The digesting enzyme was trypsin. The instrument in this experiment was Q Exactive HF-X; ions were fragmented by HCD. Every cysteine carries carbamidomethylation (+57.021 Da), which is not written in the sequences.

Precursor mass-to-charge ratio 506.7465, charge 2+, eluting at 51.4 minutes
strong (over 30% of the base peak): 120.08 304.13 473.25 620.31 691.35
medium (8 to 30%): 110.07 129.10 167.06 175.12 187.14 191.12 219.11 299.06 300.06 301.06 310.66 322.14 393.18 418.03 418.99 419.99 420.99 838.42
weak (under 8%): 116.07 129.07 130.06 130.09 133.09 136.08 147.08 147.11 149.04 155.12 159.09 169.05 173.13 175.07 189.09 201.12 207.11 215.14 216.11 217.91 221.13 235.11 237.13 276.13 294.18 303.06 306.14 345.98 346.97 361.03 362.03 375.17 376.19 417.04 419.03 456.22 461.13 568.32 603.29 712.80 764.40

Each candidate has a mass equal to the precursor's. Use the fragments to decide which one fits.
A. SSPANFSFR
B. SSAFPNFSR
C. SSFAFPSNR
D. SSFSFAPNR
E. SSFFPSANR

C
In terms of matched b and y ions, the counts are 3 for A, 6 for B, 11 for C, 5 for D and 5 for E.

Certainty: high, 99%
Annotation:
* 175.12 = y1
* 376.19 = y3
* 473.25 = y4
* 237.13 = y4++
* 620.31 = y5
* 310.66 = y5++
* 691.35 = y6
* 838.42 = y7
* 175.07 = b2
* 322.14 = b3
* 393.18 = b4
* 456.22 = y4-NH3
* 603.29 = y5-NH3
* 304.13 = b3-H2O
* 375.17 = b4-H2O
* 147.08 = a2
* 191.12 = int FA-CO
* 207.11 = int SF-CO
* 219.11 = int FA
* 235.11 = int SF
* 306.14 = int SFA
* 120.08 = F immonium